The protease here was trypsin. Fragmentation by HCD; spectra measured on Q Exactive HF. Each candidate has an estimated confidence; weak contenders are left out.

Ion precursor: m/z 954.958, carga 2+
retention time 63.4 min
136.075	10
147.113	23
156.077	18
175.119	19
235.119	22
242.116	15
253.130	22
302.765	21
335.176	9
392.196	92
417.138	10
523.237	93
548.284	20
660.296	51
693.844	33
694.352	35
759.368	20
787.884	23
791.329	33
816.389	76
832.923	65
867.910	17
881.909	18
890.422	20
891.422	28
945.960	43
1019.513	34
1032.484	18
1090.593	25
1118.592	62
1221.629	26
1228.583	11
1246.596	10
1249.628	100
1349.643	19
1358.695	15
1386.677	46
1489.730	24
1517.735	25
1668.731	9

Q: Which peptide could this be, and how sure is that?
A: EDVYRITAAVMHMGGMK
Confidence in the match: high, 99%
Lower-ranked matches: none

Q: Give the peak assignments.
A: y_1 147.113; y_3 335.176; y_4 392.196; y_5 523.237; y_6 660.296; y_7 791.329; y_8 890.422; y_10 1032.484; y_12 1246.596; y_15 2+ 832.923; b_9 1019.513; b_10 1118.592; b_11 1249.628; b_12 1386.677; b_12 2+ 693.844; b_13 1517.735; b_13 2+ 759.368; b_14 2+ 787.884; b_15 2+ 816.389; b_16 2+ 881.909; y_12-H2O 1228.583; a_10 1090.593; a_11 1221.629; a_12 1358.695; a_13 1489.730; precursor-H2O 2+ 945.960; immonium Y 136.075

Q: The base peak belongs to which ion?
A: The identity of the m/z 1249.628 peak is b_11: the first 11 residues (EDVYRITAAVM), charge 1+.

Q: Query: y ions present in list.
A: y1, y3, y4, y5, y6, y7, y8, y10, y12 and y15.

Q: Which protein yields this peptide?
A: Myosin heavy chain, muscle (Mhc, P05661), residues 346 to 362 (not unique: other genes encoding it, 2).